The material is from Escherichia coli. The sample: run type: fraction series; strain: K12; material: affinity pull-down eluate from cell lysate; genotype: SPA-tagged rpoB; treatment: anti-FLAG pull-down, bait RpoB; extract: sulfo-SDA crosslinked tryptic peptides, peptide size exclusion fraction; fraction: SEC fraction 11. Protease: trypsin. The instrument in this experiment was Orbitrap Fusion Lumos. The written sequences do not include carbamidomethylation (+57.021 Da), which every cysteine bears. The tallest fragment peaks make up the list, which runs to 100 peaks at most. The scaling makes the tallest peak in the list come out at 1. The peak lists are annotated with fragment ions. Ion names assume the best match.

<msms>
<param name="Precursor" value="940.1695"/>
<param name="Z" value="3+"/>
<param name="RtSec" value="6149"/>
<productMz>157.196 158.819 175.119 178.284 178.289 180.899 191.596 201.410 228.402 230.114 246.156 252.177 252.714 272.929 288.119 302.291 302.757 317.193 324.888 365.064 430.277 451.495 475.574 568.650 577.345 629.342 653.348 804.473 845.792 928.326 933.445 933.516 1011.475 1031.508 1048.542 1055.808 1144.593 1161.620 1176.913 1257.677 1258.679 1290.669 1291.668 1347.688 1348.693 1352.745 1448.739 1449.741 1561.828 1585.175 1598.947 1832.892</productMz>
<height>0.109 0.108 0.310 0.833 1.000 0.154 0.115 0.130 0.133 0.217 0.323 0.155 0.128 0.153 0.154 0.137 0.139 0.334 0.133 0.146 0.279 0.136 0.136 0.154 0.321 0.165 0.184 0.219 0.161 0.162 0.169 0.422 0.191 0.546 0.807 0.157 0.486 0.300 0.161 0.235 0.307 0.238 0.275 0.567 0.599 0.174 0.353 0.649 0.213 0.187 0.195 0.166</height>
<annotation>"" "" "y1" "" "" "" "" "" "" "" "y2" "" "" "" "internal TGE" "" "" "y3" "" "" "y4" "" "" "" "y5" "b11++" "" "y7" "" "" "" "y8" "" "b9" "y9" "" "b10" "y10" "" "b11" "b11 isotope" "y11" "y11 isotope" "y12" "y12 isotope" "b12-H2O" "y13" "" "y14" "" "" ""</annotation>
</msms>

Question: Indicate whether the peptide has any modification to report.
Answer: Yes. Present: oxidation on M4.

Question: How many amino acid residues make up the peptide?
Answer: Its length is 25 residues.

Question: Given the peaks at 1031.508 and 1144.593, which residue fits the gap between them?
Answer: Peak-to-peak difference 113.085; matches leucine or isoleucine (L/I), residue mass 113.084.

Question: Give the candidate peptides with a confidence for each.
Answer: LKDM[Oxidation]ALEDVLIITGELDENLFLAAR, probability 99%